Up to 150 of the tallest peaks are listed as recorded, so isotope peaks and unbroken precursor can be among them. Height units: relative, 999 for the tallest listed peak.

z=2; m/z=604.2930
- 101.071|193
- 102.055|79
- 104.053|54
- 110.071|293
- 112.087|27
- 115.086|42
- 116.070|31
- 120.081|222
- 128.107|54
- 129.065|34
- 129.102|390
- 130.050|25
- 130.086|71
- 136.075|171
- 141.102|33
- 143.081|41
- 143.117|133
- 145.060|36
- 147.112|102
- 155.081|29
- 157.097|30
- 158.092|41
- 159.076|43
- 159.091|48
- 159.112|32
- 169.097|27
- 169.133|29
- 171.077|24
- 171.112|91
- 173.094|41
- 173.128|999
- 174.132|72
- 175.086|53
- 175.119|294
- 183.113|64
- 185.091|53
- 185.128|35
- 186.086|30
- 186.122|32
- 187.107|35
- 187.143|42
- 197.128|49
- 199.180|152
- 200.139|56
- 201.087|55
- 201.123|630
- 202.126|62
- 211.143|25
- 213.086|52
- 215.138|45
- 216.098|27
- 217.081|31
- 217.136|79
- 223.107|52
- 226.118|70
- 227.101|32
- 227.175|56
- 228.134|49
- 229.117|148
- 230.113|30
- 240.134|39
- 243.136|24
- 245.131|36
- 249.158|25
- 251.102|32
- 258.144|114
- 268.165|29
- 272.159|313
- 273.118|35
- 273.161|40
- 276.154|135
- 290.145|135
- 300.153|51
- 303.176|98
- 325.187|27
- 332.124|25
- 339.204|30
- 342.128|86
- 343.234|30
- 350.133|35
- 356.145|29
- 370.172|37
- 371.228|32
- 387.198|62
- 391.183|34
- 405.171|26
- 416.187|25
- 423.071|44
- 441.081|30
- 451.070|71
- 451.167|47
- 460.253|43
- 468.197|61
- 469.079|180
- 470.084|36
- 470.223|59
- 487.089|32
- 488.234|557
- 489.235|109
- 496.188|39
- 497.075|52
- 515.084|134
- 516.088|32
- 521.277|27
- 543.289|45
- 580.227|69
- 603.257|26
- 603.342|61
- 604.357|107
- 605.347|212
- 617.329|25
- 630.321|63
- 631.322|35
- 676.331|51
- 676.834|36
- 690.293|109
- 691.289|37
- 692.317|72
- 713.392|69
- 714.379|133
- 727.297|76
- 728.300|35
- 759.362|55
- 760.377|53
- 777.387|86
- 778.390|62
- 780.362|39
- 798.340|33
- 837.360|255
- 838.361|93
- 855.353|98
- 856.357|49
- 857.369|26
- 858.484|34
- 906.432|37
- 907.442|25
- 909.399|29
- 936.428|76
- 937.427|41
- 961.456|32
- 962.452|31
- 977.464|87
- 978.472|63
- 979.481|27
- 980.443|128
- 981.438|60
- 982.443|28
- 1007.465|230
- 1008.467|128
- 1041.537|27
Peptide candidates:
#1 TVAVFSDPDEK (high)
PTMs: none | Error: -4.5 ppm | Bond coverage: 8 of 10 | Precursor neutral mass: 1206.571 Da | Residues whose order the peaks leave open: T1-V2, S6-D7
Interpreted peaks: [(173.128, "a2"), (201.123, "b2"), (488.234, "y4"), (129.102, "y1-H2O"), (272.159, "b3"), (837.360, "y7"), (1007.465, "y9"), (120.081, "F immonium"), (276.154, "y2"), (1008.467, "y9 isotope"), (258.144, "y2-H2O"), (489.235, "y4 isotope"), (690.293, "y6"), (147.112, "y1"), (838.361, "y7 isotope"), (342.128, "PDE internal"), (102.055, "E immonium"), (936.428, "y8"), (174.132, "a2 isotope"), (130.086, "y1-NH3"), (183.113, "b2-H2O"), (202.126, "b2 isotope"), (470.223, "y4-H2O"), (937.427, "y8 isotope"), (273.161, "b3 isotope"), (350.133, "FSD internal"), (391.183, "y3"), (371.228, "b4"), (343.234, "a4"), (332.124, "FSD-H2O internal")]

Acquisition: The biological material was derived from Drosophila melanogaster. Enzymatic digestion was performed using trypsin. The peptide ions were fragmented by HCD; the mass spectrometer was Q Exactive.